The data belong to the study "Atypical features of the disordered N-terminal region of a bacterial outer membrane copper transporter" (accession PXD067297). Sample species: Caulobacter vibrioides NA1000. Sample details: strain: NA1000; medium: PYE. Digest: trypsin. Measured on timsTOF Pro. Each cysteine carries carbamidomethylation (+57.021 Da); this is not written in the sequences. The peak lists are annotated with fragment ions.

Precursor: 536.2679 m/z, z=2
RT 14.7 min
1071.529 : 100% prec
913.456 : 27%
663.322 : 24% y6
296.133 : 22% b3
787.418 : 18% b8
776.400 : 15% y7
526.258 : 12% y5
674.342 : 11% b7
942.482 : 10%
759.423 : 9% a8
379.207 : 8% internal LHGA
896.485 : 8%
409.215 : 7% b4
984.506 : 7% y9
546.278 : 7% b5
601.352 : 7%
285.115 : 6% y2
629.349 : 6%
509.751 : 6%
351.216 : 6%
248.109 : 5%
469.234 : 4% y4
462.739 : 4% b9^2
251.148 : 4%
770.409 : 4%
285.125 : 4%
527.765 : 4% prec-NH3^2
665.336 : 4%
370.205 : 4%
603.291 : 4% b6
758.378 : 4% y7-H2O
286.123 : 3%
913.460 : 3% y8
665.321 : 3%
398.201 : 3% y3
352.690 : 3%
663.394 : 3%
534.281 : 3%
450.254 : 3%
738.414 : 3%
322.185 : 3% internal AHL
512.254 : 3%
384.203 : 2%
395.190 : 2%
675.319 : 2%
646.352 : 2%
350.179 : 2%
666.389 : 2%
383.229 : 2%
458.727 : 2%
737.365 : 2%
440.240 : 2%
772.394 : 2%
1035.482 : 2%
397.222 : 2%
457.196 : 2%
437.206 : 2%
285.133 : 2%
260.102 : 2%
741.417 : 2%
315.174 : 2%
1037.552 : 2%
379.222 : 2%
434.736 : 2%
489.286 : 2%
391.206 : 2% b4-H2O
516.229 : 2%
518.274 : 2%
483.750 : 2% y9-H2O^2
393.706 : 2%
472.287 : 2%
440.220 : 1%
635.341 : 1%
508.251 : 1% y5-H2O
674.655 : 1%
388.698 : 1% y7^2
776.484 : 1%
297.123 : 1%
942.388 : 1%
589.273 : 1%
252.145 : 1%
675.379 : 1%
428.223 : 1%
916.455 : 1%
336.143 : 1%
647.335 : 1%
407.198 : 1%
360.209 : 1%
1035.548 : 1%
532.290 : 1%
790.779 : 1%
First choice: SAHLHGALHE - 99%
Formula: C46H70N16O14; Precursor error: -4.2 ppm; Bond coverage: 9 of 9; Source protein: carbonic anhydrase (CCNA_03687, A0A0H3CE14); Organism: Caulobacter vibrioides; Precursor neutral mass: 1070.521 Da; Cleavage: one end was not made by the enzyme; Residues whose order the peaks leave open: none